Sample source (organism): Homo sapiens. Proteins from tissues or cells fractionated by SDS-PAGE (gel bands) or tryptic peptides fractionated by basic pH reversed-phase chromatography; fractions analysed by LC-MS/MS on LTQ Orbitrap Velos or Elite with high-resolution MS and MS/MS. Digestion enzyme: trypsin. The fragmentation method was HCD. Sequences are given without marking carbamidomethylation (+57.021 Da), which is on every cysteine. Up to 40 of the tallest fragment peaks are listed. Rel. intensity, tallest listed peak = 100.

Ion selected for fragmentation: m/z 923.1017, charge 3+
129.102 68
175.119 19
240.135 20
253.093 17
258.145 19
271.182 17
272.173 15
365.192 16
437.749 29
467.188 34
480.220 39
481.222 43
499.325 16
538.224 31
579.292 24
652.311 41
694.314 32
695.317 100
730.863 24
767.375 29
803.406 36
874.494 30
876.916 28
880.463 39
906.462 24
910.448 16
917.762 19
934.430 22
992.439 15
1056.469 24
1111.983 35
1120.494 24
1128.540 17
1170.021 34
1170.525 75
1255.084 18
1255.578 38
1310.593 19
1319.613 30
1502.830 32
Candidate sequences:
#1 KEGIVQEDDYENEVEDFGELRPR at M+1	fairly high
Calculated monoisotopic mass: 2765.2780 Da | Bond coverage: 12 of 22 | Protein match: TPR and ankyrin repeat-containing protein 1 (TRANK1, O15050) | Protein's organism: Homo sapiens | Order not shown by the fragments: G3-V5, E7-D8, Y10-E11, N12-D16, F17-E19
Annotation: 175.119 = y1; 272.173 = y2; 271.182 = y4(2+); 874.494 = y7; 437.749 = y7(2+); 730.863 = y12(2+); 876.916 = y14(2+); 934.430 = y15(2+); 1056.469 = y17(2+); 1120.494 = y18(2+); 1255.084 = y21(2+); 1319.613 = y22(2+); 258.145 = b2; 1170.021 = b20(2+); 1111.983 = y18-NH3(2+); 1310.593 = y22-H2O(2+); 240.135 = b2-H2O; 1170.525 = b20(2+) 13C; 1255.578 = y21(2+) 13C